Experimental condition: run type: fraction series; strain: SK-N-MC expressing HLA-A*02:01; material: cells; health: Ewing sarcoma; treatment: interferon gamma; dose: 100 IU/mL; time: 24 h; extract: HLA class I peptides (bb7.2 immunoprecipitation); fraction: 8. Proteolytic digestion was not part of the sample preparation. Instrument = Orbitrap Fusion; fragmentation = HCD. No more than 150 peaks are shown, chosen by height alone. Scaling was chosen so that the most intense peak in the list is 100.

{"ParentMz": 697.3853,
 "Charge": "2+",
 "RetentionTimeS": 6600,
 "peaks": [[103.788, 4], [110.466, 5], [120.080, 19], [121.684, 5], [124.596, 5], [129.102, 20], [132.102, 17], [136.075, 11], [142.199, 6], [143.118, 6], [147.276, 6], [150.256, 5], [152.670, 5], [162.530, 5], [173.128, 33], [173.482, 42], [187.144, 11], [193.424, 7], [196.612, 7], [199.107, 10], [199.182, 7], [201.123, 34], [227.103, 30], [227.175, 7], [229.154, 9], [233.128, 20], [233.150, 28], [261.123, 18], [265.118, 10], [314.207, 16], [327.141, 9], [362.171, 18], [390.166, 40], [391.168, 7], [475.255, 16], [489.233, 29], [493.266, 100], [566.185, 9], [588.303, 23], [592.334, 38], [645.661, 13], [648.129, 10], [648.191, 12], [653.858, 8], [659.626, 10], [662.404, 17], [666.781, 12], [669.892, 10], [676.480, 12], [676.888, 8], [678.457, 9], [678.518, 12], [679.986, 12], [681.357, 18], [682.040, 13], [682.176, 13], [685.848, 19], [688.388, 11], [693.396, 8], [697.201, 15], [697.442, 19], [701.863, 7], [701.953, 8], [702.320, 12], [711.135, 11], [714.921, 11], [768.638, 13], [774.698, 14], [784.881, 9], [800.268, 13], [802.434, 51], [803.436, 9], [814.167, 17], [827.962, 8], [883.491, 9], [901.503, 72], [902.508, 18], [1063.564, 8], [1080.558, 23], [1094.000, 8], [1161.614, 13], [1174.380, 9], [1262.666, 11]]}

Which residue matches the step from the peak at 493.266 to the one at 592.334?
Peak-to-peak difference 99.068; matches valine (V), residue mass 99.068.

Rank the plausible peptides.
SLLPEYVVPYTI
Match confidence: very high, 99%

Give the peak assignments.
y4 493.266, b8 901.503, b7 802.434, int. PEY 390.166, y5 592.334, b2 201.123, a2 173.128, int. PEYV 489.233, y2 233.150, int. PEYVV 588.303, y9 1080.558, b8 M+1 902.508, int. PYT 362.171, y1 132.102, y4-H2O 475.255, b3 314.207, b10 1161.614, imm Y 136.075, b11 1262.666, b7 M+1 803.436, b8-H2O 883.491, int. PEY M+1 391.168

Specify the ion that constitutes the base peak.
The signal at m/z 493.266 corresponds to y4, namely the last 4 residues (PYTI), charge 1+.

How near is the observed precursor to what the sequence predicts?
Against the calculated m/z of 697.3843, the error is +1.4 ppm.

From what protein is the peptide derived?
Sister chromatid cohesion protein PDS5 homolog B (PDS5B, Q9NTI5), residues 985 to 996.

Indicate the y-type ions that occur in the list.
y1, y2, y4, y5 and y9.